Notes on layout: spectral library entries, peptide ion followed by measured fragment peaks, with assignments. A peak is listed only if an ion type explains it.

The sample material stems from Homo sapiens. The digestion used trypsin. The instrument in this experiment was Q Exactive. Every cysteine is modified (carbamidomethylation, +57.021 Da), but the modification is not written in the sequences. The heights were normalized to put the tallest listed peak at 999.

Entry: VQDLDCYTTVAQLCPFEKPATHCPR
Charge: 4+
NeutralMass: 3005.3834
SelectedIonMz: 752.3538
MZ: [228.14,244.09,343.16,374.17,502.27,670.33,731.31,741.35,750.35,806.89,838.40,862.41,870.92,894.37,906.44,955.98,956.48,966.50,1006.50,1057.02,1078.46,1339.67,1499.69]
intensity: [321,154,172,163,125,655,186,136,440,278,999,317,235,128,721,187,240,280,222,183,167,554,142]
assignment: ["b2","int(QD)","b3","int(PFE)","int(PFEK)","y11^2","b6","y6","y12^2","y13^2","y7","y14-NH3^2","y14^2","b7","y15^2","y16^2","y16^2 isotope","y8","y17^2","y18^2","b9-H2O","y11","y12"]
ID confidence: confident

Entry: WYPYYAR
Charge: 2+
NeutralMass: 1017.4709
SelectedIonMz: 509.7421
MZ: [136.08,159.09,175.12,229.13,322.15,335.17,350.15,392.19,409.22,572.28,669.33,832.40]
intensity: [89,140,149,28,402,158,24,54,133,181,999,66]
assignment: ["immonium Y","immonium W","y1","y2-NH3","a2","y5^2","b2","y3-NH3","y3","y4","y5","y6"]
ID confidence: confident

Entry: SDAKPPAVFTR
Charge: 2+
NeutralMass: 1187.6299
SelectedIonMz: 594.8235
MZ: [84.08,120.08,169.10,175.07,175.12,200.14,203.07,274.10,345.70,365.22,384.19,394.23,458.28,499.25,690.39,769.43,770.42,787.45,915.54]
intensity: [107,21,14,14,48,230,87,36,58,16,23,314,25,25,172,21,68,999,20]
assignment: ["immonium K-NH3","immonium F","int(PA)","a2","y1","int(AK)","b2","b3","y6^2","int(PPAV)","b4-H2O","y7^2","y8^2","b5","y6","y7-H2O","y7-NH3","y7","y8"]
ID confidence: confident